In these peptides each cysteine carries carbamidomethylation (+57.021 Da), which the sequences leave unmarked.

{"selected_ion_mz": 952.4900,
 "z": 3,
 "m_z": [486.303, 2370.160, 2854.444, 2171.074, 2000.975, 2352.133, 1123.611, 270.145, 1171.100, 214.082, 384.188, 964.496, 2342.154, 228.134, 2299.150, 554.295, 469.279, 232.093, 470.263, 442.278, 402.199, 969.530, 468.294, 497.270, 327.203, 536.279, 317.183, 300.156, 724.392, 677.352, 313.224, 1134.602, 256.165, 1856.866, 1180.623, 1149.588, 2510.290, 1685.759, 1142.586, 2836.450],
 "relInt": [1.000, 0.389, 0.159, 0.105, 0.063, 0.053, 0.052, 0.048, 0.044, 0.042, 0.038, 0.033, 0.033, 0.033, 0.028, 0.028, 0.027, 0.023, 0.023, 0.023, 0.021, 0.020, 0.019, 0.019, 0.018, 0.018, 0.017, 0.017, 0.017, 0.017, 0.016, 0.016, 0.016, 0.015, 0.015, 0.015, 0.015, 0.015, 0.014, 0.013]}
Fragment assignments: none made
Proposed sequence: unknown

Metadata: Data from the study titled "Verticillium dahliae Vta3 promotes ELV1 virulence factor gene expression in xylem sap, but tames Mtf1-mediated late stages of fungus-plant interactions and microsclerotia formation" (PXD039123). Sampled organism(s): Verticillium dahliae JR2. Recorded for this sample: strain: JR2; material: mycelium; medium: potato dextrose medium; time: 5 days growth; extract: GFP-Trap pull-down eluate. Protein cleavage by trypsin. The peptides were measured on Q Exactive HF. Charge deconvolution was applied to those fragments whose charge was readable.